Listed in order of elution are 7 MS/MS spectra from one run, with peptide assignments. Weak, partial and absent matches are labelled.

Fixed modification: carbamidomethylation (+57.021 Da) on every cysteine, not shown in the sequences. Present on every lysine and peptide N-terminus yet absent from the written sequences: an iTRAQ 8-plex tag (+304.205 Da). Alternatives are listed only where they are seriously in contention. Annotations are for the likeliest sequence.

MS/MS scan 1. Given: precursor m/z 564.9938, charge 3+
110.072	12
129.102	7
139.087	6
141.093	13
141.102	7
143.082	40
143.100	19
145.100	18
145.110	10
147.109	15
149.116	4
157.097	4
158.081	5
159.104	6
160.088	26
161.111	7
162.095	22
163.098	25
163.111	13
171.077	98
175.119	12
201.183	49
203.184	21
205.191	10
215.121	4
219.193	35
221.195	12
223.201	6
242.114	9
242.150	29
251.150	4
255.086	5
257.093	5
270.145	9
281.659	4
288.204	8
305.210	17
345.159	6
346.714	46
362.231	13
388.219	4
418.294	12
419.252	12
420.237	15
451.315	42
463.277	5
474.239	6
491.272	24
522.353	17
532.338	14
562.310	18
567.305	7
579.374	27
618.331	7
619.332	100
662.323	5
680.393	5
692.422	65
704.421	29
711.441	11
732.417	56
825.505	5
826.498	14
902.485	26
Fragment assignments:
- int(P(ox)GA), 242.11
- int(AGI), 242.15
- int(P(ox)GV), 270.15
- cleaved tag, 305.21
- y4²⁺, 346.71
- b1, 362.23
- y1, 451.32
- a2, 463.28
- b2, 491.27
- y2, 522.35
- b3, 562.31
- y3, 579.37
- b4, 619.33
- y4, 692.42
- a5, 704.42
- b5, 732.42
- b7, 902.49
Best hit: GEAGIP(ox)GVP(ox)GAK
P(correct): 0.75

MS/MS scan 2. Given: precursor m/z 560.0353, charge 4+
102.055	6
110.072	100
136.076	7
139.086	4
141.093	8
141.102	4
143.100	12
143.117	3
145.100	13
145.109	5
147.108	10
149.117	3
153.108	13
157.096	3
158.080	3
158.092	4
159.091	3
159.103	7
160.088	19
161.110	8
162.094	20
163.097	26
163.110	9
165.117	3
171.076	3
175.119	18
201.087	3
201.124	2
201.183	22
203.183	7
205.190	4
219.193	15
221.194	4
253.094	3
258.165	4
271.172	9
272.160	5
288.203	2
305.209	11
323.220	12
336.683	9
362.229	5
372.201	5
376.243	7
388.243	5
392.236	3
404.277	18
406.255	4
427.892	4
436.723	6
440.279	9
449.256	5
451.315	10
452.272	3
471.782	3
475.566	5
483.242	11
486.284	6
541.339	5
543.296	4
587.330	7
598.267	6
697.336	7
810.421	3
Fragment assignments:
- imm(E), 102.06
- imm(H), 110.07
- y1-NH3, 158.09
- y1, 175.12
- b2²⁺, 271.17
- cleaved tag, 305.21
- b4²⁺, 392.24
- b1, 404.28
- b5²⁺, 449.26
- b10³⁺, 475.57
- y4, 483.24
- b2, 541.34
- y5, 598.27
- y6, 697.34
- y7, 810.42
Best hit: VHLENMGSHDIVDGNHR as its M+3 isotope
P(correct): 0.99

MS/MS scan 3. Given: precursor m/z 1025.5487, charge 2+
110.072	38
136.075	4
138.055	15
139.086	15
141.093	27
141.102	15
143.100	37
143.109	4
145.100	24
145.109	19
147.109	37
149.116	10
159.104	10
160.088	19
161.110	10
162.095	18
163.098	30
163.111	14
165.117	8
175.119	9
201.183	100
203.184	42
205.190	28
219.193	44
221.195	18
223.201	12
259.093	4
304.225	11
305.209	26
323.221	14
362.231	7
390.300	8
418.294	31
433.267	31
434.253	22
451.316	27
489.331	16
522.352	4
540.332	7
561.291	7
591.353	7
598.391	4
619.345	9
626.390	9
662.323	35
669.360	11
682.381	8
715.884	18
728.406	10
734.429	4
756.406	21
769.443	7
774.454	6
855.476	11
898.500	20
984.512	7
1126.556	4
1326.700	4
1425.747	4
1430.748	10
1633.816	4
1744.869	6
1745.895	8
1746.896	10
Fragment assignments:
- imm(H), 110.07
- cleaved tag, 305.21
- b1, 433.27
- y1, 451.32
- y2, 522.35
- b6²⁺, 561.29
- a2, 591.35
- b2, 619.35
- y3, 682.38
- y9²⁺, 715.88
- a3, 728.41
- b3, 756.41
- b4, 855.48
- b5, 984.51
- y9, 1430.75
Best hit: QWHVEHFVCAK as its M+1 isotope
P(correct): 0.99

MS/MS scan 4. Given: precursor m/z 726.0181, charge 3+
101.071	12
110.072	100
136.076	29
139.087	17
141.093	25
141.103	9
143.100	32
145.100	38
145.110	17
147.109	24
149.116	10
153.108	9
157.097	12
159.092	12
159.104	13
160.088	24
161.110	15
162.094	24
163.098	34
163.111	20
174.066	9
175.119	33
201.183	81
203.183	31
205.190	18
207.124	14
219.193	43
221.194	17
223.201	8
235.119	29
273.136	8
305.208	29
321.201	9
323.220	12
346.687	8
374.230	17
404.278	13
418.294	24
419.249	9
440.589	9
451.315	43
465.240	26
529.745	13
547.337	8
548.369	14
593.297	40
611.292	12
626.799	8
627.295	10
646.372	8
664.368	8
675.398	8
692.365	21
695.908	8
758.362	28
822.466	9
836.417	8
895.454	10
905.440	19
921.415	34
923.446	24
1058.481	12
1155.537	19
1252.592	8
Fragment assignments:
- imm(Q), 101.07
- imm(H), 110.07
- imm(Y), 136.08
- imm(W), 159.09
- y1, 175.12
- b1, 465.24
- y7²⁺, 529.75
- b2, 593.30
- y4, 611.29
- y9²⁺, 626.80
- y9²⁺ isotope, 627.30
- a3, 664.37
- b3, 692.37
- y5, 758.36
- b5, 836.42
- a6, 895.45
- b6-H2O, 905.44
- y6, 921.42
- b6, 923.45
- y7, 1058.48
- y8, 1155.54
- y9, 1252.59
Best hit: CQVSGSPPHYFYWSR as its M+1 isotope
P(correct): 0.99

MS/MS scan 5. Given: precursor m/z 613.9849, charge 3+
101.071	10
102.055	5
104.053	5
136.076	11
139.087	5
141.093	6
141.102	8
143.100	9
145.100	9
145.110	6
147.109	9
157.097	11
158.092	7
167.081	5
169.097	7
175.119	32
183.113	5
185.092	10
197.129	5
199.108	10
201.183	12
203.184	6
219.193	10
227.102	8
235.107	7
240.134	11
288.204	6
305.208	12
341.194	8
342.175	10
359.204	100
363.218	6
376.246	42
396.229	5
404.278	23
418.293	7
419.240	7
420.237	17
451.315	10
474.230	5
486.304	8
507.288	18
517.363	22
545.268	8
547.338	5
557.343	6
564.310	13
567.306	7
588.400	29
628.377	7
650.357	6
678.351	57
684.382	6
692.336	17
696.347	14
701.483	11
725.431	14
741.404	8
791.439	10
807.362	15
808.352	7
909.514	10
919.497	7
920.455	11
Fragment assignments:
- imm(Q), 101.07
- imm(M), 104.05
- int(PS-CO), 157.10
- y1-NH3, 158.09
- int(PS-H2O), 167.08
- y1, 175.12
- int(PS), 185.09
- y3-H2O, 341.19
- y3-NH3, 342.18
- y3, 359.20
- b1, 376.25
- y4, 474.23
- b2, 507.29
- y5, 545.27
- b3, 564.31
- a4, 650.36
- b4, 678.35
- y6, 692.34
- b5, 791.44
- y7, 807.36
- b6, 919.50
- y8, 920.46
Best hit: AMGNLQIDFADPSR as its M+1 isotope
P(correct): 0.99

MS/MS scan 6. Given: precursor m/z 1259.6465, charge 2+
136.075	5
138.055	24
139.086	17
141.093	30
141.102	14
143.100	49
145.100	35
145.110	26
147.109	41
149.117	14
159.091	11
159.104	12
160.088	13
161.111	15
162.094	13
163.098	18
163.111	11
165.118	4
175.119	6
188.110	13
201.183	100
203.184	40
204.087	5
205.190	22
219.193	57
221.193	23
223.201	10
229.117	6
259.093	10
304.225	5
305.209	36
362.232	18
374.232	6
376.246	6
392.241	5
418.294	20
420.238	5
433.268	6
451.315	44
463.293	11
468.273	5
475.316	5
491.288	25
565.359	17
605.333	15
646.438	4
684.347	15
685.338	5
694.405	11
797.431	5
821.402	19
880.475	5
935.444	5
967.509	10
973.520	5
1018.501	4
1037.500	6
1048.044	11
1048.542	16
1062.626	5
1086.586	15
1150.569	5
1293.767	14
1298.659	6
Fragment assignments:
- imm(W), 159.09
- cleaved tag, 305.21
- y1, 451.32
- a1, 463.29
- b1, 491.29
- y2, 565.36
- b2, 605.33
- y9²⁺, 684.35
- y3, 694.41
- b4, 821.40
- y4, 880.48
- b5, 935.44
- y5, 967.51
Best hit: WNTDNTLGTEISWENK as its M+2 isotope
P(correct): 0.98

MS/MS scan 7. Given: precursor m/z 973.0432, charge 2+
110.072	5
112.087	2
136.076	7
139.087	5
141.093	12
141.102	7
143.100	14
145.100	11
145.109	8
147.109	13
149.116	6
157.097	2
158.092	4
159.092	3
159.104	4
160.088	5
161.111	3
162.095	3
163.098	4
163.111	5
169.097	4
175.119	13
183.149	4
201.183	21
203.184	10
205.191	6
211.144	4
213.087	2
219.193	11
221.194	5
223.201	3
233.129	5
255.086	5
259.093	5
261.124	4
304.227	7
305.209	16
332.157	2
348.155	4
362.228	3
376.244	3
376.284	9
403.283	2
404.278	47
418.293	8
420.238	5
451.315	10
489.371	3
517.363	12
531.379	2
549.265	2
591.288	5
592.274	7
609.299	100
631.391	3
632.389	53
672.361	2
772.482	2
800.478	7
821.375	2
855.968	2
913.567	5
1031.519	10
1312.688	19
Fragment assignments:
- imm(R-NH3), 112.09
- imm(Y), 136.08
- int(PA-CO), 141.10
- y1-NH3, 158.09
- int(PA), 169.10
- y1, 175.12
- int(IP-CO), 183.15
- int(IP), 211.14
- int(DP), 213.09
- int(PY-CO), 233.13
- int(PY), 261.12
- cleaved tag, 305.21
- y3-NH3, 332.16
- int(PYS), 348.16
- a1, 376.28
- b1, 404.28
- a2, 489.37
- b2, 517.36
- y5-H2O, 591.29
- y5-NH3, 592.27
- y5, 609.30
- b3, 632.39
- a5, 772.48
- b5, 800.48
- y7, 821.38
- b6, 913.57
- y9, 1031.52
- y12, 1312.69
Best hit: VLDPAIPIPDPYSSR as its M+1 isotope
P(correct): 0.99

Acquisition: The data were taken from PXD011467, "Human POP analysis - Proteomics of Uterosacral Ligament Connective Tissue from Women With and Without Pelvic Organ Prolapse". The biological source of the sample is Homo sapiens. The sample: material: uterosacral ligament connective tissue. The protease used was trypsin. The mass spectrometer used for acquisition was Q Exactive.